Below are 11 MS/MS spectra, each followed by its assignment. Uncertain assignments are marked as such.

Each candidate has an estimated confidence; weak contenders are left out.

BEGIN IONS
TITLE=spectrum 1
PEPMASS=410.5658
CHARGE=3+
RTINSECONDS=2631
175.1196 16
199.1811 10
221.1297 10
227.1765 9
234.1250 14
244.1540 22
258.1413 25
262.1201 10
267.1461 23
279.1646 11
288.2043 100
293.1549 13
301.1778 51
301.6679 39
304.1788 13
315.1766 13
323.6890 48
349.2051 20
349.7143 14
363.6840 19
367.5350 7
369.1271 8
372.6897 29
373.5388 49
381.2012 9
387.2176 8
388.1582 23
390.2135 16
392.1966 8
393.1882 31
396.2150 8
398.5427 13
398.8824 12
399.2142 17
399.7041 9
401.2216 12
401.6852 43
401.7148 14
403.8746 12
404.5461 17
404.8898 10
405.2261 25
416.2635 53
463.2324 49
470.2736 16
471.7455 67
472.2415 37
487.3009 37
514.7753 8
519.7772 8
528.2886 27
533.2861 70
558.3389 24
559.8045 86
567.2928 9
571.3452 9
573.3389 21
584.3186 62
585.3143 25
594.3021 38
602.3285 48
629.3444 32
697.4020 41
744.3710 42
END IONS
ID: RFTQLD(-18.01)AQLR [fairly confident, 90%]
Fragment annotation: 288.2043 y(2), 533.2861 b(4), 471.7455 b(8)^2, 584.3186 y(5), 416.2635 y(3), 463.2324 b(8)-17^2, 323.6890 b(5)^2, 697.4020 y(6), 487.3009 y(4), 629.3444 b(5)-17, 528.2886 b(9)^2, 405.2261 b(3), 258.1413 b(4)-18^2, 267.1461 b(4)^2, 244.1540 y(4)^2, 349.2051 y(6)^2, 363.6840 b(6)-17^2, 175.1196 y(1), 470.2736 y(4)-17, 315.1766 b(5)-17^2, 304.1788 b(2), 404.8898 precursor-17^3, 567.2928 y(5)-17, 387.2176 b(3)-18, 519.7772 b(9)-17^2

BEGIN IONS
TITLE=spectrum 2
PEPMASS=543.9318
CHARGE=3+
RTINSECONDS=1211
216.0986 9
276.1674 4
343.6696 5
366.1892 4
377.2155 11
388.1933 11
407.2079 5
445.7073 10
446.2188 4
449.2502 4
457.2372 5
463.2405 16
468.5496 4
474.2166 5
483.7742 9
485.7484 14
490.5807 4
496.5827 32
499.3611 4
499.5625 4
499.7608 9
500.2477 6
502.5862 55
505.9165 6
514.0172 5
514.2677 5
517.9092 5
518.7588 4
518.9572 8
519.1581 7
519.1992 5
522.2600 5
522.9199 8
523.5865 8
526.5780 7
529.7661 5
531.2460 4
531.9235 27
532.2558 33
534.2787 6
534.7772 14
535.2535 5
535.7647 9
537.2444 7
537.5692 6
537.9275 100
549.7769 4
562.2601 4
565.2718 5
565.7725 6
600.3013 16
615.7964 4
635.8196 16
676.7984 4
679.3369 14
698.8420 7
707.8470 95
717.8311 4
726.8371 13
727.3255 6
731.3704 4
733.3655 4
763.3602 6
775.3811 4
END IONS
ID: NTGSATQGPAYHGVNR [fairly confident, 90%]
Fragment annotation: 537.9275 precursor-18^3, 707.8470 y(14)^2, 600.3013 y(11)^2, 635.8196 y(12)^2, 679.3369 y(13)^2, 485.7484 y(9)^2, 216.0986 b(2), 698.8420 y(14)-18^2, 505.9165 y(15)^3, 457.2372 y(8)^2, 549.7769 y(10)^2

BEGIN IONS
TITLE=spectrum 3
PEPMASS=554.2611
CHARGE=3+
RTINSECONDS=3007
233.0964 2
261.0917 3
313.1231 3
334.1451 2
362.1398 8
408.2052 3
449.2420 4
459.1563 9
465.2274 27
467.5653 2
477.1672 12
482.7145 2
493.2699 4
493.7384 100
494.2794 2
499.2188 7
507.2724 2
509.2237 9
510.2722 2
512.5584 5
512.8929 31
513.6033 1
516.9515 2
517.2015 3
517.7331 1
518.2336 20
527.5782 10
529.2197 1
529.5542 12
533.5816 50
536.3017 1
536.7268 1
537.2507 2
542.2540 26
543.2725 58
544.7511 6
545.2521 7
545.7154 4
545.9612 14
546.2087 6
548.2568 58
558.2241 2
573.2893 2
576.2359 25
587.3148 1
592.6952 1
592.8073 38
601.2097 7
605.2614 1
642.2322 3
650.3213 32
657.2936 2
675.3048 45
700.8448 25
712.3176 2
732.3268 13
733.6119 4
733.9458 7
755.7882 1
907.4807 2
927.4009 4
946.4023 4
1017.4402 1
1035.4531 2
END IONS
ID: (+27.99)-TMTDVVGNPEEERR [fairly confident, 85%] or other [doubtful, 15%]
Fragment annotation: 493.7384 y(8)^2, 543.2725 y(9)^2, 548.2568 precursor-18^3, 675.3048 b(6), 592.8073 y(10)^2, 650.3213 y(11)^2, 465.2274 y(7)^2, 700.8448 y(12)^2, 576.2359 b(5), 732.3268 b(7), 477.1672 b(4), 459.1563 b(4)-18, 362.1398 b(3), 408.2052 y(6)^2, 261.0917 b(2), 467.5653 y(12)^3, 558.2241 b(5)-18, 233.0964 a(2), 657.2936 b(6)-18, 334.1451 a(3)

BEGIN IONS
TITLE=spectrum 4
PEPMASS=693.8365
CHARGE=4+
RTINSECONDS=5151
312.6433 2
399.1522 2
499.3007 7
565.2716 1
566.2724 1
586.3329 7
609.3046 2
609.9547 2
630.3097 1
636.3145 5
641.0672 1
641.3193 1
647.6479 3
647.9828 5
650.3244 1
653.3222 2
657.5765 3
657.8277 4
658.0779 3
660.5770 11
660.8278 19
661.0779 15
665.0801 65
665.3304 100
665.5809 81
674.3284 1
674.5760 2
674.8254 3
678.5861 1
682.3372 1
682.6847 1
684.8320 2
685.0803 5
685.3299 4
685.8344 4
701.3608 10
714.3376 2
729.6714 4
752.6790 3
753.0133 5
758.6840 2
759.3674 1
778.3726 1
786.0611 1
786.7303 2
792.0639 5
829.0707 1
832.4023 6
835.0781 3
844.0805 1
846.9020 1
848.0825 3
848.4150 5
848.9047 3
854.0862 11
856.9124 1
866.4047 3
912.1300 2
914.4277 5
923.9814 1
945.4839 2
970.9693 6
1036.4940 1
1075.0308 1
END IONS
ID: no peptide assigned

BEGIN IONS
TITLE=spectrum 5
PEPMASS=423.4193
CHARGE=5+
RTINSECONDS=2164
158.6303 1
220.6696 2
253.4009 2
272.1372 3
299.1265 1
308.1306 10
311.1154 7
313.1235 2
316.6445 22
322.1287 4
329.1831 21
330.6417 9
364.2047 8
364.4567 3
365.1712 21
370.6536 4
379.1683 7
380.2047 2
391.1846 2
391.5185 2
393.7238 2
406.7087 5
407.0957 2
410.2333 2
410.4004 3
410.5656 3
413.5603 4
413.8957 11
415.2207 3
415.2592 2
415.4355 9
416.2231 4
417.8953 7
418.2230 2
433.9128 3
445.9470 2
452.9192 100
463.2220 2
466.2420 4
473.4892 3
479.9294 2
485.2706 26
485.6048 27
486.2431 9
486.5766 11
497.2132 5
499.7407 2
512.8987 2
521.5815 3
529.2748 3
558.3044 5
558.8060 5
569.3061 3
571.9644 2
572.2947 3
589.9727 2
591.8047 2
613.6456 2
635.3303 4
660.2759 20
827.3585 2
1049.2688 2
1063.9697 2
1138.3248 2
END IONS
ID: RDQN(-17.03)YPGAIAIHHPNVAEK [tentative, 40%] or RDQ(-17.03)NYPGAIAIHHPNVAEK [doubtful, 35%] or other [doubtful, 25%]
Fragment annotation, assuming the first: 452.9192 y(13)^3, 485.6048 y(14)^3 13C, 485.2706 y(14)^3, 329.1831 y(6)^2, 660.2759 b(5), 486.5766 b(13)^3 13C, 330.6417 b(5)^2, 486.2431 b(13)^3, 379.1683 b(6)^2, 497.2132 b(4), 558.8060 y(10)^2 13C, 558.3044 y(10)^2, 466.2420 y(8)^2, 322.1287 b(5)-17^2, 370.6536 b(6)-17^2, 433.9128 y(12)^3, 572.2947 y(16)^3 13C, 272.1372 b(2), 410.5656 y(11)^3 13C, 499.7407 b(9)^2, 410.2333 y(11)^3, 591.8047 b(11)^2, 571.9644 y(16)^3

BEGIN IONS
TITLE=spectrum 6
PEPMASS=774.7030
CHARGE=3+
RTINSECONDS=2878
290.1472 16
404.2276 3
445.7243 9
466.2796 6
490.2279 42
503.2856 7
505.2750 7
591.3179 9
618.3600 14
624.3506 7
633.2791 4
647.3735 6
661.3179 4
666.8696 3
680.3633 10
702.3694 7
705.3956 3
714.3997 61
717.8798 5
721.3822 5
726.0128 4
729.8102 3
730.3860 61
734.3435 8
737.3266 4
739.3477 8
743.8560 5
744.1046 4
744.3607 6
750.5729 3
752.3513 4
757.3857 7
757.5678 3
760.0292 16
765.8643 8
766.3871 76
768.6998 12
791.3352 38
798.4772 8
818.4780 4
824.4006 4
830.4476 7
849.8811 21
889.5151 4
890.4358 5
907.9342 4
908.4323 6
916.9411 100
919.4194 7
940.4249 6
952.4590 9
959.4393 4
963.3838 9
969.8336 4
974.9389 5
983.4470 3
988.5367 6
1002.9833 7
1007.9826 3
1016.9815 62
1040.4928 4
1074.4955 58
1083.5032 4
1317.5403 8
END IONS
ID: (+27.99)-TPLQRPQRPQEGDWDAEDR [tentative, 40%] or T(+27.99)PLQRPQRPQEGDWDAEDR [doubtful, 20%] or other [tentative, 40%]
Fragment annotation, assuming the first: 916.9411 b(15)^2, 766.3871 b(13)^2, 1016.9815 b(17)^2, 1074.4955 b(18)^2, 490.2279 y(4), 791.3352 y(6), 849.8811 y(14)^2, 290.1472 y(2), 768.6998 precursor-18^3, 680.3633 b(11)^2, 963.3838 y(8), 952.4590 b(16)^2, 1317.5403 y(11), 919.4194 y(15)-17^2, 624.3506 b(5), 503.2856 b(8)^2, 757.3857 b(13)-18^2, 988.5367 b(8)-17, 908.4323 b(15)-17^2, 907.9342 b(15)-18^2, 737.3266 y(12)^2, 1007.9826 b(17)-18^2, 983.4470 y(16)-17^2

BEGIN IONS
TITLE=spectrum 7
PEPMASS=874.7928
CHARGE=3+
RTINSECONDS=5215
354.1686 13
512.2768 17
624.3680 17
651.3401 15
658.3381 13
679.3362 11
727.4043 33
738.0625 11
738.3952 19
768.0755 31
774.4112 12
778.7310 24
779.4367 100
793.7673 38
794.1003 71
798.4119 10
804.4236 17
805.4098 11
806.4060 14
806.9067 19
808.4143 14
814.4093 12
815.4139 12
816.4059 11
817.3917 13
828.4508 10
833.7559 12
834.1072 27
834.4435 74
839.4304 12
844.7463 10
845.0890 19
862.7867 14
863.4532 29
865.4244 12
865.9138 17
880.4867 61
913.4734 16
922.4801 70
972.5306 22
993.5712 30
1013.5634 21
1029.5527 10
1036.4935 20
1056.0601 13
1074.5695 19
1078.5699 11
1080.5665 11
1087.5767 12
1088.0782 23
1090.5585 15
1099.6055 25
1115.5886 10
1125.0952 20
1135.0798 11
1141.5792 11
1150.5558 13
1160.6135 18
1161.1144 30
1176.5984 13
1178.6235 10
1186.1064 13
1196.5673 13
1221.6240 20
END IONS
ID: TFTVTEKPEVIDAS(-18.01)ELTPAVTTYK [doubtful, 15%] or TFTVTEKPEVIDASE(-18.01)LTPAVTTYK [doubtful, 10%] or TFTVTEKPEVID(-18.01)ASELTPAVTTYK [doubtful, 10%] or other [leaning, 65%]
Fragment annotation, assuming the first: 779.4367 y(7), 922.4801 b(17)^2, 880.4867 y(8), 993.5712 y(9), 863.4532 y(8)-17, 1088.0782 y(20)^2 13C, 972.5306 y(18)^2, 806.9067 b(15)-17^2, 512.2768 y(4), 913.4734 b(17)-18^2, 651.3401 a(6), 806.4060 b(15)-18^2, 1056.0601 b(20)^2, 815.4139 b(15)^2, 1087.5767 y(20)^2, 679.3362 b(6), 1078.5699 y(20)-18^2, 1178.6235 y(22)-18^2

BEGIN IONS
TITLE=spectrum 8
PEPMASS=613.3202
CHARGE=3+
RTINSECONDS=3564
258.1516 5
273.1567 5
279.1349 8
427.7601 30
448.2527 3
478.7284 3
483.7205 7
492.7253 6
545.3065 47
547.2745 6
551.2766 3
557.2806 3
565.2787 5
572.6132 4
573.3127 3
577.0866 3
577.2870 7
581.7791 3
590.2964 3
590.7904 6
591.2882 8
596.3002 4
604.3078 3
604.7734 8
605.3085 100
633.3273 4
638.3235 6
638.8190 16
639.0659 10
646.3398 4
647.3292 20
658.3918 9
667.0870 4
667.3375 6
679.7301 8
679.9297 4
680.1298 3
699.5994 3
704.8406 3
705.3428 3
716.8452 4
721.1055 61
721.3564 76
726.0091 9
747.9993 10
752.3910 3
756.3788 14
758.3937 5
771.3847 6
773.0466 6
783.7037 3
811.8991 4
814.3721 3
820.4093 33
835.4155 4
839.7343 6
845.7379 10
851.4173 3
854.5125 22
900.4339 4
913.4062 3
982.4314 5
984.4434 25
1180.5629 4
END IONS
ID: VVQNDAYTAPVLPSSVR + a sodium ion in place of a proton (+21.982 Da) (site open) [tentative, 40%] or other [tentative, 60%]
Fragment annotation: 545.3065 y(5), 820.4093 y(15)^2, 427.7601 y(8)^2, 984.4434 b(9), 854.5125 y(8), 756.3788 y(14)^2, 658.3918 y(6), 547.2745 y(15)^3, 273.1567 y(5)^2, 811.8991 y(15)-17^2, 1180.5629 b(11), 913.4062 b(8), 448.2527 y(4)

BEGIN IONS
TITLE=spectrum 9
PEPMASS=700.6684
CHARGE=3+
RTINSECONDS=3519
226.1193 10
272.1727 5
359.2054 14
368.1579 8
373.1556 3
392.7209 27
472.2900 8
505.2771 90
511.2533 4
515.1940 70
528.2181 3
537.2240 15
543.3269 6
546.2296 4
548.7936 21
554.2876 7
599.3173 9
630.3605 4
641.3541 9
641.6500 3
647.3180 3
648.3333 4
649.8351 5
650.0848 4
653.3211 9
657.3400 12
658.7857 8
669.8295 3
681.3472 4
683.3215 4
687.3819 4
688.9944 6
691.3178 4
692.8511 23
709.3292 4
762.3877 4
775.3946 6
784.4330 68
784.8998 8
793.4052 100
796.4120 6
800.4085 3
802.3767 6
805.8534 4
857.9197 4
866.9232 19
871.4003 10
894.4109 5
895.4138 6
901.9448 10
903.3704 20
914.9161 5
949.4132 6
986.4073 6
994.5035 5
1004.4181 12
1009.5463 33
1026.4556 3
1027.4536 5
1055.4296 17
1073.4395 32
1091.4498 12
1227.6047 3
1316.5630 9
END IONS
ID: (+27.99)-NPQM(+15.99)PQYTSPQPGSALSPR [leaning, 75%] or other [doubtful, 25%]
Fragment annotation: 793.4052 y(15)^2, 505.2771 y(10)^2, 515.1940 b(4), 784.4330 y(8), 1009.5463 y(10), 1073.4395 b(9)-18, 392.7209 y(8)^2, 548.7936 y(11)^2, 903.3704 b(7), 866.9232 y(16)^2, 359.2054 y(3), 1091.4498 b(9), 1004.4181 b(8), 226.1193 internal-PQ, 653.3211 y(18)^3, 1316.5630 b(11), 599.3173 y(12)^2, 784.8998 y(15)-17^2, 368.1579 b(3), 472.2900 y(4), 543.3269 y(5), 986.4073 b(8)-18, 1027.4536 b(9)-64, 272.1727 y(2), 630.3605 y(6), 857.9197 y(16)-18^2, 687.3819 y(7), 373.1556 internal-PQM(+15.99)

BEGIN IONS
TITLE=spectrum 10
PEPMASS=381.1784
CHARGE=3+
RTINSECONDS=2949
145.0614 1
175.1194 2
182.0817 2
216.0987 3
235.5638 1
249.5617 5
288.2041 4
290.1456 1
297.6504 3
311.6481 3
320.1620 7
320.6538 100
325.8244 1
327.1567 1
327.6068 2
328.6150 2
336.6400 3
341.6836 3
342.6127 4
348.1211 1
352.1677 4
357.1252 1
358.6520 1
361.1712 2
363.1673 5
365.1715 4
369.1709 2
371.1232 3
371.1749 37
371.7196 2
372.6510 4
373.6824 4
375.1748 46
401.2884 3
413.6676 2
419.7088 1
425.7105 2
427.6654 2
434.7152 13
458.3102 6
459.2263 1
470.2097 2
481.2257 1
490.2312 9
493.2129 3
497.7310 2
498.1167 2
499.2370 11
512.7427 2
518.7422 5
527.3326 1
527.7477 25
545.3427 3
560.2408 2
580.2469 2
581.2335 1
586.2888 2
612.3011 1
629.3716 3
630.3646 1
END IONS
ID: SGEGEVSGLLR + a calcium ion in place of two protons (+37.947 Da) (site open) [fairly confident, 90%]
Fragment annotation: 375.1748 precursor-18^3, 527.7477 y(10)^2, 434.7152 y(8)^2, 499.2370 y(9)^2, 490.2312 y(9)-18^2, 458.3102 y(4), 518.7422 y(10)-18^2, 352.1677 y(10)^3, 288.2041 y(2), 545.3427 y(5), 401.2884 y(3), 498.1167 b(5), 425.7105 y(8)-18^2, 175.1194 y(1), 290.1456 y(8)^3, 527.3326 y(5)-18, 145.0614 b(2)

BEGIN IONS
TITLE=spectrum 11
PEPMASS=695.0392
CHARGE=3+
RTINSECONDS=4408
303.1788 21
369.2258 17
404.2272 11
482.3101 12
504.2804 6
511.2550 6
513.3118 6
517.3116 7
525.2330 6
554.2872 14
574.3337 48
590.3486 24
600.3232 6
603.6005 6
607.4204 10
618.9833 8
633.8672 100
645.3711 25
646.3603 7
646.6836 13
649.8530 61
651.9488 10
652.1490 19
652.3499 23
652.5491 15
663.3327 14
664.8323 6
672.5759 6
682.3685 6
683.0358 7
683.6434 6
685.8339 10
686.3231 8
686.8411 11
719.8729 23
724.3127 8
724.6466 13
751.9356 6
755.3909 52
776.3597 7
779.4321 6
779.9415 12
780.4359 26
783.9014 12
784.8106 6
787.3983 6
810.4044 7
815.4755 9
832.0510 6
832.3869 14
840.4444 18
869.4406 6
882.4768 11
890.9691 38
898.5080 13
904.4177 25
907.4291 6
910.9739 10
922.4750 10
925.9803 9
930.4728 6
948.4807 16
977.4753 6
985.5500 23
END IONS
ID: GPPGAQ(+0.98)GPPGSPGPLGIAGLTGAR [leaning, 80%] or other [doubtful, 20%]
Fragment annotation: 633.8672 y(14)^2, 574.3337 y(6), 904.4177 b(11), 645.3711 y(7), 590.3486 y(13)^2, 303.1788 y(3), 404.2272 y(4), 815.4755 y(9), 517.3116 y(5), 779.4321 y(18)-17^2, 513.3118 y(11)^2

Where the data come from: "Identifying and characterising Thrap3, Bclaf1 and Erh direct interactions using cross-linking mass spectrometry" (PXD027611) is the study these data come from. The sample was sourced from Mus musculus. Proteins were subjected to digestion with trypsin. Spectra were acquired by CID fragmentation; the instrument was Orbitrap Fusion Lumos.